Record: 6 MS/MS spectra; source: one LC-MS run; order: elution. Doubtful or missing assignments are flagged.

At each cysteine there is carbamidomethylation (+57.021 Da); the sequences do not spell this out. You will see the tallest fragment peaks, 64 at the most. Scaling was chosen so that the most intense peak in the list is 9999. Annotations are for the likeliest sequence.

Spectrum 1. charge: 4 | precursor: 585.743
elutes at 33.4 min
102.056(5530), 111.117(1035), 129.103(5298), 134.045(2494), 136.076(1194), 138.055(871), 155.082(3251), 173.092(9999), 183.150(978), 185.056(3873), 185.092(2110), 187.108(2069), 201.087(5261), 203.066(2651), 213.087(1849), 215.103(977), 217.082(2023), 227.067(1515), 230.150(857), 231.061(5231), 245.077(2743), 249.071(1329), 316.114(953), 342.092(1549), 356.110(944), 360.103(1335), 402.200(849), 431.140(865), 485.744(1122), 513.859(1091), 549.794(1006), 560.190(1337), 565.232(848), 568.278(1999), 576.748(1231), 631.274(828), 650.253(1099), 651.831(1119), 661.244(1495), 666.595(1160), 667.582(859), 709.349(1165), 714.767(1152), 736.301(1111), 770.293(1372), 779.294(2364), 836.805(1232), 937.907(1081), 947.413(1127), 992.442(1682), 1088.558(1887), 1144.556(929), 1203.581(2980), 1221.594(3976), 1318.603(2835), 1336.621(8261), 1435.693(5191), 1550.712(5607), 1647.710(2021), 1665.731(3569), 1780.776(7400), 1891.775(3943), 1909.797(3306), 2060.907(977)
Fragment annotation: 173.092 (a2), 1336.621 (y11), 1780.776 (y15), 1550.712 (y13), 102.056 (E immonium), 201.087 (b2), 231.061 (y2-H2O), 1435.693 (y12), 1221.594 (y10), 1891.775 (y16-H2O), 1665.731 (y14), 1909.797 (y16), 1203.581 (y10-H2O), 1318.603 (y11-H2O), 245.077 (internal-ED), 134.045 (y1), 187.108 (internal-DV-CO), 217.082 (internal-DT), 1647.710 (y14-H2O), 992.442 (y8), 227.067 (internal-ED-H2O), 560.190 (b5), 360.103 (y3-H2O), 249.071 (y2), 709.349 (y12-H2O²⁺), 736.301 (y6), 215.103 (internal-DV), 316.114 (b3), 431.140 (b4), 230.150 (internal-TK)
Top candidate: AEDDEDDDVDTKKQKTEEDD
Certainty: 0.99

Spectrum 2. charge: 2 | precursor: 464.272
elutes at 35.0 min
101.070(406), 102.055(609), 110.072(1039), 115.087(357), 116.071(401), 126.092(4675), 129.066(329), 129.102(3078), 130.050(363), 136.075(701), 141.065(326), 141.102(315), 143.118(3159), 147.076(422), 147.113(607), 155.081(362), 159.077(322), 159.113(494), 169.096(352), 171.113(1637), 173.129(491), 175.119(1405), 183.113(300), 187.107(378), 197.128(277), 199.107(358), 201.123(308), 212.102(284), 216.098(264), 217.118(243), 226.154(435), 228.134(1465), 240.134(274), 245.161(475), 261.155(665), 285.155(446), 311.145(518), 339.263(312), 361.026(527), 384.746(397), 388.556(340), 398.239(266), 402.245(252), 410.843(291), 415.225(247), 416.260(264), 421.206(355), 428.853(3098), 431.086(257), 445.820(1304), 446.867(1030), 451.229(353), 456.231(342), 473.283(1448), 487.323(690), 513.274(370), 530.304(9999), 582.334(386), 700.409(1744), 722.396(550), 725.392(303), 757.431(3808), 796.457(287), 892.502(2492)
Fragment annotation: 530.304 (y5), 757.431 (y8), 143.118 (a2), 700.409 (y7), 171.113 (b2), 228.134 (b3), 473.283 (y4), 285.155 (internal-GLN), 513.274 (y5-NH3), 398.239 (b5)
Top candidate: GLGLGGLNRA
Certainty: 0.40
Also possible: AVAAAAAAAGGK-(amid) - 0.10

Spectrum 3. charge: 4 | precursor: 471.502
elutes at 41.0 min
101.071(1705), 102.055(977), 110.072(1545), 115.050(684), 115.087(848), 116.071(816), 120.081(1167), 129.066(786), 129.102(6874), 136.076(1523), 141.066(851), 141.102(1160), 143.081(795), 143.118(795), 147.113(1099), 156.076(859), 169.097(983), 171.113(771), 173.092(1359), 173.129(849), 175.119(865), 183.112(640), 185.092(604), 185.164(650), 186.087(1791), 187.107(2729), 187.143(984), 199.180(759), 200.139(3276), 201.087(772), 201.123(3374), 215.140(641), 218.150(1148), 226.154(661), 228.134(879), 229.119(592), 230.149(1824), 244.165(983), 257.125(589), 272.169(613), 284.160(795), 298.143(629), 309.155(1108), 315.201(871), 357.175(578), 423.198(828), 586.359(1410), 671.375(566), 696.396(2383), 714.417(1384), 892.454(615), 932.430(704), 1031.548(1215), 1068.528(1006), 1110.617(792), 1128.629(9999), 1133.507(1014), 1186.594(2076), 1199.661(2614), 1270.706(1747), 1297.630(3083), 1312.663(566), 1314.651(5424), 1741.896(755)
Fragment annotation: 1128.629 (y10), 129.102 (y1-H2O), 201.123 (y2-NH3), 200.139 (y2-H2O), 1199.661 (y11), 186.087 (b3), 1270.706 (y12), 218.150 (y2), 147.113 (y1), 102.055 (E immonium), 423.198 (b6-H2O), 1110.617 (y10-H2O), 115.050 (b2), 298.143 (internal-PAE), 257.125 (b4), 357.175 (internal-APST), 671.375 (y13²⁺)
Top candidate: GGAAPSTAAAPAEEKKVEAK
Certainty: 0.90

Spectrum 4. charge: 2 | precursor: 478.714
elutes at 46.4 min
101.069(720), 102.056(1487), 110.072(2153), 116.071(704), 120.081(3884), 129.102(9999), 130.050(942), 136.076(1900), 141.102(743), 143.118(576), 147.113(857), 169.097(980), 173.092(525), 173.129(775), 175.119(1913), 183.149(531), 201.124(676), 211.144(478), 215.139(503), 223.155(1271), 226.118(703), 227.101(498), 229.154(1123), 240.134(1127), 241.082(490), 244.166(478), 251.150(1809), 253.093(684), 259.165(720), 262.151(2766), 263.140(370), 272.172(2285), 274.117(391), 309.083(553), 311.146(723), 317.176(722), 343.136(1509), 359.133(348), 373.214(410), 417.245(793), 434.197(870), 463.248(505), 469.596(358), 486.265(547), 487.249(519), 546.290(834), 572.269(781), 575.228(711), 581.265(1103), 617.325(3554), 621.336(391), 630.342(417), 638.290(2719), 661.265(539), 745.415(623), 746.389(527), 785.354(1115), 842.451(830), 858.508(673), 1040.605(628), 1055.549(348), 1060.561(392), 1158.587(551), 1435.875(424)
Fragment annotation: 120.081 (F immonium), 262.151 (y2), 638.290 (y6), 175.119 (y1), 785.354 (y7), 581.265 (y5), 434.197 (y4), 359.133 (b4-NH3)
Top candidate: GNFGFGDSR
Certainty: 0.98

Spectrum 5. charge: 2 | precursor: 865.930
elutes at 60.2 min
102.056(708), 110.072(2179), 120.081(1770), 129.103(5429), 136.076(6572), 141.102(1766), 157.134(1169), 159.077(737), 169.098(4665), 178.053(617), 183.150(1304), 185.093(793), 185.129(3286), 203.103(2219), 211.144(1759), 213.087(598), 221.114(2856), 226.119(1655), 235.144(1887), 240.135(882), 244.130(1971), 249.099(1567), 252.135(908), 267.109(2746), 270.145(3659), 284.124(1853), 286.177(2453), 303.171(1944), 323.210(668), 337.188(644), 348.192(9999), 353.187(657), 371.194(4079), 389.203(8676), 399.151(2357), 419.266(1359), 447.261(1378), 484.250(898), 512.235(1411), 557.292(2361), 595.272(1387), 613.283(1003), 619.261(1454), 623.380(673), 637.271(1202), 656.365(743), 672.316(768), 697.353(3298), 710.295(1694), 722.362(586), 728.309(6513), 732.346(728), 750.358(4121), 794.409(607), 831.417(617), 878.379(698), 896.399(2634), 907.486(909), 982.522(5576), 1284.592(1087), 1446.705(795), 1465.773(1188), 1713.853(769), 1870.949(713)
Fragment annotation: 348.192 (b3), 389.203 (y4), 136.076 (Y immonium), 371.194 (y4-H2O), 270.145 (internal-PAT), 185.129 (b2), 221.114 (y2), 557.292 (y6), 399.151 (internal-PADD), 203.103 (y2-H2O), 284.124 (internal-PAD), 512.235 (internal-PADDL), 447.261 (b4), 419.266 (a4), 157.134 (a2), 1284.592 (y13), 613.283 (internal-PADDLT), 252.135 (internal-PAT-H2O), 240.135 (internal-APA), 672.316 (y7), 102.056 (y1-H2O), 337.188 (internal-PAPA)
Top candidate: AIYVPADDLTDPAPATT
Certainty: 0.90

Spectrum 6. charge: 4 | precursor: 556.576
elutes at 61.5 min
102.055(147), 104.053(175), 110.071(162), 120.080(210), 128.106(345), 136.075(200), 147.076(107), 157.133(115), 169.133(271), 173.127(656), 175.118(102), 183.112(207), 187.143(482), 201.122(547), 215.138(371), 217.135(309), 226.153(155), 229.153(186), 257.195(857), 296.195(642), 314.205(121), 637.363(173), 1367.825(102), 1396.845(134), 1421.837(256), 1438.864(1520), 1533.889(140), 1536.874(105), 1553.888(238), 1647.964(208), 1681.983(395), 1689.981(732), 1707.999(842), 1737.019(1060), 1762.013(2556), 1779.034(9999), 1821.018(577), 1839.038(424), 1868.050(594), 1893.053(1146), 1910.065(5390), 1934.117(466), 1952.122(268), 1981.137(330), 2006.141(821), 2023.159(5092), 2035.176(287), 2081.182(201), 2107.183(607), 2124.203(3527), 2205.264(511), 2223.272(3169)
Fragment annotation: 1779.034 (y15), 1910.065 (y16), 2023.159 (y17), 2124.203 (y18), 2223.272 (precursor), 1762.013 (y15-NH3), 1438.864 (y12), 1893.053 (y16-NH3), 2006.141 (y17-NH3), 173.127 (a2), 296.195 (b3-H2O), 2107.183 (y18-NH3), 201.122 (b2), 187.143 (internal-TI-CO), 1681.983 (y14), 215.138 (internal-TI), 1421.837 (y12-NH3), 1553.888 (y13), 183.112 (b2-H2O), 104.053 (M immonium), 637.363 (y16³⁺), 226.153 (internal-PK), 102.055 (E immonium), 314.205 (b3), 1536.874 (y13-NH3)
Top candidate: VTIMPKDIQLARRIRGERA
Certainty: 0.90

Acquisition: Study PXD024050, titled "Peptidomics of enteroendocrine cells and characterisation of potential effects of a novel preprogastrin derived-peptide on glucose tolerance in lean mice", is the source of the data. The specimen is from Mus musculus. These peptides were analyzed without prior protease digestion. Acquisition was done on Q Exactive.